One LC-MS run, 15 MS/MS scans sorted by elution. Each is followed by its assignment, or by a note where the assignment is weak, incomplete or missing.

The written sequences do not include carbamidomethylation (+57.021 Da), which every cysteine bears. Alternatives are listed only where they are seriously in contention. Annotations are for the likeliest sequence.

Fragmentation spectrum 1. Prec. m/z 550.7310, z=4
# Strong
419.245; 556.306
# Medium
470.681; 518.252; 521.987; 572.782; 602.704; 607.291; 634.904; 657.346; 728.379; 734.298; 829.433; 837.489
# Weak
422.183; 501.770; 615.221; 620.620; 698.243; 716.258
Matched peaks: y3 +FPR at 419.245, y4 +H at 556.306, y5 +T at 657.346, y6 +A at 728.379, y7 +T at 829.433, y10(2+) +PSM at 572.782, y11-H3PO4(2+) at 607.291, b7-H2O at 734.298
Candidate peptides: {"ENHGQADHS[Phospho]PSMTATHFPR": "85%"}

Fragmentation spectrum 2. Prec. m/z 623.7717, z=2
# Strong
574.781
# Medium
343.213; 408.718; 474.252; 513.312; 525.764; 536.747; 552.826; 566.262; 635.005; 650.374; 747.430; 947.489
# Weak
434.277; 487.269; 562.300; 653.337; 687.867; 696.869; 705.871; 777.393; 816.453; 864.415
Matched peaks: y3 +PAR at 343.213, y5 +GL at 513.312, y6 +H at 650.374, y7 +P at 747.430, y8-H3PO4 at 816.453, y9-H3PO4 at 947.489, y9-H3PO4(2+) at 474.252, parent-H3PO4(2+) at 574.781
Candidate peptides: {"SNMS[Phospho]PHGLPAR": "99%"}

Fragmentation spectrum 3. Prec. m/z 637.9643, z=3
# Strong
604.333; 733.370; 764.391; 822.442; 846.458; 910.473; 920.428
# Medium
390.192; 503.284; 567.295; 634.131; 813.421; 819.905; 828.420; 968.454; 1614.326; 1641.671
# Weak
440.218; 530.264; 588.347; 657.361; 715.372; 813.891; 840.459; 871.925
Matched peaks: y4 at 390.192, y5 +L at 503.284, y6 +T at 604.333, y7 +E at 733.370, y8 +L at 846.458, b5 at 530.264, y7-H2O at 715.372, y15-H3PO4(2+) at 764.391, y16-H3PO4(2+) at 828.420, y17-H3PO4(2+) at 871.925, b10-H3PO4 at 968.454
Candidate peptides: {"ASQSRPNS[Phospho]SALETLGGEK": "55%", "ASQSRPNSS[Phospho]ALETLGGEK": "35%", "ASQS[Phospho]RPNSSALETLGGEK": "5%"}
The fragments leave the site open.

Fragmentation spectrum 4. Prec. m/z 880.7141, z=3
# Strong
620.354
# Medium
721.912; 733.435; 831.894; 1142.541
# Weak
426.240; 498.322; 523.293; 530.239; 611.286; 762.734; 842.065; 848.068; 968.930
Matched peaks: y4 at 426.240, y5 +P at 523.293, y6 +P at 620.354, y7 +I at 733.435, y18(2+) at 968.930, b5 at 530.239, parent-H3PO4(3+) at 848.068
Candidate peptides: {"HAASYSSDSENQGSYS[Phospho]GVIPPPPGR": "25%", "HAASYSSDSENQGS[Phospho]YSGVIPPPPGR": "15%", "HAASYSSDSENQGSY[Phospho]SGVIPPPPGR": "10%", "HAASYS[Phospho]SDSENQGSYSGVIPPPPGR": "10%"}
The fragments leave the site open.

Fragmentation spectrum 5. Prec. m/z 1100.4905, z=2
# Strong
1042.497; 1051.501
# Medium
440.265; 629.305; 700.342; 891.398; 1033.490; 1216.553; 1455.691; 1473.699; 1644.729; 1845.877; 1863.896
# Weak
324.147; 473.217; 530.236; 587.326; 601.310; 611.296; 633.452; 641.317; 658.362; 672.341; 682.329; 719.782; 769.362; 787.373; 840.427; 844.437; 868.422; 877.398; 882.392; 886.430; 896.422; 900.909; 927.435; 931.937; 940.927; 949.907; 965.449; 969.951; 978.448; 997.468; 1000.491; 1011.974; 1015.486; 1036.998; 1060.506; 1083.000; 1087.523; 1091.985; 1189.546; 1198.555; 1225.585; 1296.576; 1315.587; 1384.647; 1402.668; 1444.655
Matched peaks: y4 at 440.265, y5 +F at 587.326, y6 +A at 658.362, y8 +GE at 844.437, b4 at 473.217, b5 +G at 530.236, b6 +V at 629.305, b7 +A at 700.342, b8 +S at 787.373, b9 +V at 886.430, b10 +E at 1015.486, b12 +SS at 1189.546, y10-H3PO4 at 1000.491, y11-H3PO4 at 1087.523, y12-H3PO4 at 1216.553, y14-H3PO4 at 1402.668, y15-H3PO4 at 1473.699, y19-H3PO4 at 1863.896, b6-H2O at 611.296, b7-H2O at 682.329, b8-H2O at 769.362, b9-H2O at 868.422, b10-H2O at 997.468, b14-H3PO4 at 1315.587, b15-H3PO4 at 1444.655, b20-H3PO4(2+) at 978.448, a6 at 601.310, parent-H3PO4(2+) at 1051.501, parent-NH3(2+) at 1091.985
Candidate peptides: {"HTFSGVASVESSS[Phospho]GEAFHVGK": "80%", "HTFSGVASVES[Phospho]SSGEAFHVGK": "10%", "HTFSGVASVESS[Phospho]SGEAFHVGK": "10%"}
The fragments leave the site open.

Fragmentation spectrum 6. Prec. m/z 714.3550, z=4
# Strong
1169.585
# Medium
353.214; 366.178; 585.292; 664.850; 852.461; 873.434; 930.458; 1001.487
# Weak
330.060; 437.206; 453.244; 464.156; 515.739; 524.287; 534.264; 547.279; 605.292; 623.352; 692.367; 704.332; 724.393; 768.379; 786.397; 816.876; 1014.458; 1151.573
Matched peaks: y5 at 547.279, y8 +APA at 786.397, y9 +S at 873.434, y10 +G at 930.458, y11 +A at 1001.487, y13 +PA at 1169.585, y13(2+) at 585.292, y18(2+) at 816.876, b9 at 724.393, y8-H2O at 768.379, y13-H2O at 1151.573, b4-H2O at 353.214, PAGGAV internal at 453.244, PGS[Phospho]AA internal at 464.156
Candidate peptides: {"LASVPAGGAVAVSAAPGS[Phospho]AAPAAGSAPAAAEEK": "50%", "LASVPAGGAVAVS[Phospho]AAPGSAAPAAGSAPAAAEEK": "30%", "LAS[Phospho]VPAGGAVAVSAAPGSAAPAAGSAPAAAEEK": "10%"}
The fragments leave the site open.

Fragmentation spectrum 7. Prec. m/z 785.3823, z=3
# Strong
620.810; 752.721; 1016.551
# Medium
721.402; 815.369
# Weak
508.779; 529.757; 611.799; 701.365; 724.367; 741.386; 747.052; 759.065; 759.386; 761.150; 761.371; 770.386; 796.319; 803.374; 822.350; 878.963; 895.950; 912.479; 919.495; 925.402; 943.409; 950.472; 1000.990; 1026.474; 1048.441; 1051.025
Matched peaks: y9 at 919.495, y10 +P at 1016.551, y10(2+) at 508.779, y14(2+) at 770.386, b7 at 815.369, b9(2+) +SR at 529.757, y14-H3PO4(2+) at 721.402, y17-H3PO4(2+) at 878.963, b11-H3PO4(2+) at 620.810, parent-H3PO4(3+) at 752.721
Candidate peptides: {"RPMDSLDSRLS[Phospho]PPAGLFTSAR": "85%"}

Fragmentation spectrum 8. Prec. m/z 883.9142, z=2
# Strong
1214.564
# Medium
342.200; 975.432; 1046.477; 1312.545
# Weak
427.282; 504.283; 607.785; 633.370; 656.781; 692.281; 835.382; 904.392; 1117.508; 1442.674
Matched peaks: y4 at 504.283, y7 +SED at 835.382, y12 at 1312.545, y12(2+) at 656.781, b3 +LLD at 342.200, y8-H3PO4 at 904.392, y9-H3PO4 at 975.432, y10-H3PO4 at 1046.477, y11-H3PO4 at 1117.508, y12-H3PO4 at 1214.564, y12-H3PO4(2+) at 607.785, y14-H3PO4 at 1442.674
Candidate peptides: {"LLDLPAAAS[Phospho]SEDIERS": "85%", "LLDLPAAASS[Phospho]EDIERS": "10%", "LLDLPAAASSEDIERS[Phospho]": "5%"}
The fragments leave the site open.

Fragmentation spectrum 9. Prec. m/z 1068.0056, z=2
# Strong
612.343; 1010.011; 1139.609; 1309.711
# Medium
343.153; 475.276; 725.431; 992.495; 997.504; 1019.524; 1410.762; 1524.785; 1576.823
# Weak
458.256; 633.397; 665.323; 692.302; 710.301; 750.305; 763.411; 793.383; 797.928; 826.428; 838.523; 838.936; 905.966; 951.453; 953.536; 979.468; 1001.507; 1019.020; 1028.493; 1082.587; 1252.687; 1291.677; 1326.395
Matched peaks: y5 at 612.343, y6 +I at 725.431, y7 +I at 838.523, y8 +D at 953.536, y9 +E at 1082.587, y10 +G at 1139.609, y11 +L at 1252.687, y12 +G at 1309.711, y13 +T at 1410.762, y14 +N at 1524.785, b17(2+) at 951.453, y4-NH3 at 458.256, parent-H3PO4(2+) at 1019.020
Candidate peptides: {"VQDTS[Phospho]NTGLGEDIIHQLSK": "55%", "VQDT[Phospho]SNTGLGEDIIHQLSK": "45%"}
The fragments leave the site open.

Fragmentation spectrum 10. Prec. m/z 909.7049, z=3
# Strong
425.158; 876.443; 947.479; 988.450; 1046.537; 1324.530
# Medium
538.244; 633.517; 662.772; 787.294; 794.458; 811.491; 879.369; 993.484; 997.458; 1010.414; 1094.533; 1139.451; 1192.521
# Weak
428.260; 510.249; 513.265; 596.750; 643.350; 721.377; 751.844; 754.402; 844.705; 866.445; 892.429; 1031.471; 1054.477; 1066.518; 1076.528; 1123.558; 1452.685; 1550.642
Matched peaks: b3 +[Acetyl]-MNH at 425.158, b4 +L at 538.244, b7 +PED at 879.369, b8 +M at 1010.414, b9 +E at 1139.451, b11 +NA at 1324.530, b11(2+) at 662.772, y4-H3PO4 at 428.260, y11-H3PO4 at 1192.521, a4 at 510.249
Candidate peptides: {"[Acetyl]-MNHLPEDMENALTGSQS[Phospho]SHAS[Phospho]LR": "20%", "[Acetyl]-MNHLPEDMENALTGS[Phospho]QSSHAS[Phospho]LR": "15%", "[Acetyl]-MNHLPEDMENALTGSQSS[Phospho]HAS[Phospho]LR": "15%", "[Acetyl]-MNHLPEDMENALTGSQS[Phospho]S[Phospho]HASLR": "10%"}
The fragments leave the site open.

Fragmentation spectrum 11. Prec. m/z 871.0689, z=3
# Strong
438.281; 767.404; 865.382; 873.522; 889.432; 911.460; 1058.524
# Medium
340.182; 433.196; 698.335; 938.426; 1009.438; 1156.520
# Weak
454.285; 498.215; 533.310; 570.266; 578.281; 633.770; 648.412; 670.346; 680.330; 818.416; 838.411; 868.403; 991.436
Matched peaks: y7 at 865.382, y7(2+) at 433.196, y9 +GS at 1009.438, y10 +F at 1156.520, b5 at 498.215, b7 +SL at 698.335, y4-H3PO4 at 454.285, y6-H3PO4 at 670.346, y7-H3PO4 at 767.404, y9-H3PO4 at 911.460, y9-H2O at 991.436, y10-H3PO4 at 1058.524, b7-H2O at 680.330, b9-H2O at 868.403, parent-H3PO4(3+) at 838.411
Candidate peptides: {"EGDPVSLSTPLETEFGSPSELS[Phospho]PR": "80%", "EGDPVSLSTPLETEFGSPS[Phospho]ELSPR": "10%"}
The fragments leave the site open.

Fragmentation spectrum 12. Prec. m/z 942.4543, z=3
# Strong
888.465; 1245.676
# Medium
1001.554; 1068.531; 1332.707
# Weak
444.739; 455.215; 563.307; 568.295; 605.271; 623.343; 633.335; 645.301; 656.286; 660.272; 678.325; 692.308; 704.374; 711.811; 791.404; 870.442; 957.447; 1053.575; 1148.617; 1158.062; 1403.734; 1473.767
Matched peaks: y5 at 563.307, y6 +D at 678.325, y7 +L at 791.404, y8 +P at 888.465, y8(2+) at 444.739, y9 +I at 1001.554, y10 +F at 1148.617, y11 +P at 1245.676, y11(2+) at 623.343, y12 +S at 1332.707, y13 +A at 1403.734, b6 at 605.271, b7 +S at 692.308, y8-H2O at 870.442, b10-H3PO4 at 957.447, PLDE internal at 455.215, PLDEL internal at 568.295, PVS[Phospho]PAQ internal at 660.272
Candidate peptides: {"VSTTTDSPVS[Phospho]PAQAASPFIPLDELSSK": "85%"}

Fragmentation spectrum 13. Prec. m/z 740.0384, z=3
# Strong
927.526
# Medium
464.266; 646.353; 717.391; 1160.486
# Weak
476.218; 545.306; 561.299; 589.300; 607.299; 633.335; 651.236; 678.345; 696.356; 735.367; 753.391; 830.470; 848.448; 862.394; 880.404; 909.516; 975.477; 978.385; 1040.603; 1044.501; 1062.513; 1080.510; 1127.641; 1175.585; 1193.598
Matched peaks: y4 at 545.306, y5 +T at 646.353, y6 +A at 717.391, y7 +I at 830.470, y8 +P at 927.526, y8(2+) at 464.266, y9 +L at 1040.603, y10 +S at 1127.641, b7 at 696.356, b9 +S[Phospho]D at 978.385, y8-H2O at 909.516, b6-H2O at 607.299, b7-H2O at 678.345, b9-H3PO4 at 880.404, b11-H3PO4 at 1080.510, b11-H2O at 1160.486, b12-H3PO4 at 1193.598, PSIAS[Phospho]D internal at 651.236
Candidate peptides: {"EPTPSIAS[Phospho]DISLPIATQELR": "55%", "EPT[Phospho]PSIASDISLPIATQELR": "20%", "EPTPS[Phospho]IASDISLPIATQELR": "10%"}
The fragments leave the site open.

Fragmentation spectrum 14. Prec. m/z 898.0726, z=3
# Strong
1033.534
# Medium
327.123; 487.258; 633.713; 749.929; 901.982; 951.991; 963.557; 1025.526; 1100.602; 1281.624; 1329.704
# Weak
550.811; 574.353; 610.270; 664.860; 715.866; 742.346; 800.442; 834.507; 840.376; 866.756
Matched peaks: y5 at 574.353, y7 +FL at 834.507, y8 +E at 963.557, y9 +H at 1100.602, y9(2+) at 550.811, y11(2+) +DL at 664.860, y13(2+) +GI at 749.929, y14(2+) +T at 800.442, y17(2+) +TDS at 951.991, y18(2+) +Y at 1033.534
Candidate peptides: {"DSS[Phospho]QEYTDSTGIDLHEFLVNTLK": "45%", "DS[Phospho]SQEYTDSTGIDLHEFLVNTLK": "40%"}
The fragments leave the site open.

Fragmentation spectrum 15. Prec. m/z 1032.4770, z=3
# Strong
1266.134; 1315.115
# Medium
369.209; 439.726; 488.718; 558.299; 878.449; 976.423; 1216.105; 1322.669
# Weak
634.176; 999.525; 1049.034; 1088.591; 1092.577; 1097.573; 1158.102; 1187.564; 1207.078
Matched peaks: y6 at 558.299, y10 at 976.423, y10(2+) at 488.718, b4 at 369.209, y10-H3PO4 at 878.449, y10-H3PO4(2+) at 439.726, y12-H3PO4 at 1088.591, y23-H3PO4(2+) at 1207.078, y25-H3PO4(2+) at 1315.115
Candidate peptides: {"[Acetyl]-AAAITDMADLEELSRLS[Phospho]PLPPGS[Phospho]PGSAAR": "50%", "[Acetyl]-AAAITDMADLEELS[Phospho]RLSPLPPGS[Phospho]PGSAAR": "10%"}
The fragments leave the site open.

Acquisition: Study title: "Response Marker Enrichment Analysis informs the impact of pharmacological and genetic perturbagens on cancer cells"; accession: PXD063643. The sample was sourced from Homo sapiens. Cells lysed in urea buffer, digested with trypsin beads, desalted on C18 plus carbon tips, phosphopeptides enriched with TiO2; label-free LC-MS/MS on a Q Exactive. Experimental condition: strain: MV4-11; material: acute myeloid leukaemia cell line cells; health: acute myeloid leukaemia; extract: phosphopeptide enrichment (TiO2). The protein sample was treated with trypsin for digestion. For these measurements the instrument was Q Exactive.